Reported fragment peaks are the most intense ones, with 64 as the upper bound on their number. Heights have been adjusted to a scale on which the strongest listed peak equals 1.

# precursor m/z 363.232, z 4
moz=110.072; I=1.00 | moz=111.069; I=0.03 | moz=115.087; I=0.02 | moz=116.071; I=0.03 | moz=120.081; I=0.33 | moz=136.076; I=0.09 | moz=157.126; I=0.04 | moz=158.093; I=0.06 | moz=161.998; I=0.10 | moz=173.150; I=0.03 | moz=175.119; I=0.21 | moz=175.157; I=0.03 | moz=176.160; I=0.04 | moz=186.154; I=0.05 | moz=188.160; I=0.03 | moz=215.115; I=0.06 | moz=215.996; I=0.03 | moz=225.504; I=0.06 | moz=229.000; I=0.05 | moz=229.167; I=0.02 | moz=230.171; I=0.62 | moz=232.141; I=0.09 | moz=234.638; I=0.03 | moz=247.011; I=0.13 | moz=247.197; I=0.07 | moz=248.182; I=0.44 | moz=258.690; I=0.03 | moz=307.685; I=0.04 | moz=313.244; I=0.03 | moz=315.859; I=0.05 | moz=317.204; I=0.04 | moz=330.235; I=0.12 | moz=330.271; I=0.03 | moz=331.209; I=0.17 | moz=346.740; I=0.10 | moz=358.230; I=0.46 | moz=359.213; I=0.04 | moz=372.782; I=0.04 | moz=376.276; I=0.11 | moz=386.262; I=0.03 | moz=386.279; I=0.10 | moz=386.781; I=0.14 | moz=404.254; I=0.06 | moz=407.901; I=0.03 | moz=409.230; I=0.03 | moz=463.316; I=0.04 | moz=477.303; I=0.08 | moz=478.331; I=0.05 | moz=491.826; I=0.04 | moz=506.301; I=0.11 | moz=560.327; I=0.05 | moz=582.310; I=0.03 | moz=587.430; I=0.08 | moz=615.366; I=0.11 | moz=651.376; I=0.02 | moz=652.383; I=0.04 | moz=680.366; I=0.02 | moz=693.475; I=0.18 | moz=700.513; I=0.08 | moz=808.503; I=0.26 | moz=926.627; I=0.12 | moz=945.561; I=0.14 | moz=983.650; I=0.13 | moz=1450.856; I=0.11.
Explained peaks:
- 175.119: y1 +R
- 232.141: y2 +G
- 331.209: y3 +V
- 234.638: y4²⁺ +H
- 582.310: y6 +GG
- 587.430: b1 +(+229.16)-K(+229.16)
- 700.513: b2 +L
- 386.279: b3²⁺ +A
- 463.316: b5²⁺ +PG
- 491.826: b6²⁺ +G
- 158.093: y1-NH3
- 215.115: y2-NH3
- 110.072: immonium H
- 230.171: tag ion
Peptide call: (+229.16)-K(+229.16)LAPGGHVGR
Confidence: 99%
Other contenders: none found
PTMs: a TMT 6/10/11-plex tag on the N-terminus and a TMT 6/10/11-plex tag on K1
Calculated mass: 1448.8982 Da
Share of listed intensity explained: 37%
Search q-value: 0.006
Protein match: Large ribosomal subunit protein uL4 (RPL4, P36578)
Location: 239-248
Organism: Homo sapiens
Cleavage: one end was not made by the enzyme

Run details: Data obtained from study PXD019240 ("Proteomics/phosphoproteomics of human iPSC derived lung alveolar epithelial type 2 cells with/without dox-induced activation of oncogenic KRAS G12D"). Taxon: Homo sapiens. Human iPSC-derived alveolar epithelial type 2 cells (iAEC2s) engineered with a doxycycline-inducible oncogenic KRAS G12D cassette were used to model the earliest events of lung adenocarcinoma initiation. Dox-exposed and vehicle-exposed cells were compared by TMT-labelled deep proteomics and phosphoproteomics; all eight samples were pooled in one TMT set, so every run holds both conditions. Conditions of this sample: strain: iPSC line with NKX2-1 GFP and SFTPC tdTomato reporters; material: iPSC-derived alveolar epithelial type 2 cells; genotype: doxycycline-inducible KRAS G12D in AAVS1; extract: whole proteome; tmt mix: doxycycline vs vehicle. Protease used: trypsin. For these measurements the instrument was Q Exactive HF-X. Note that fragments of known charge are reported as if singly charged.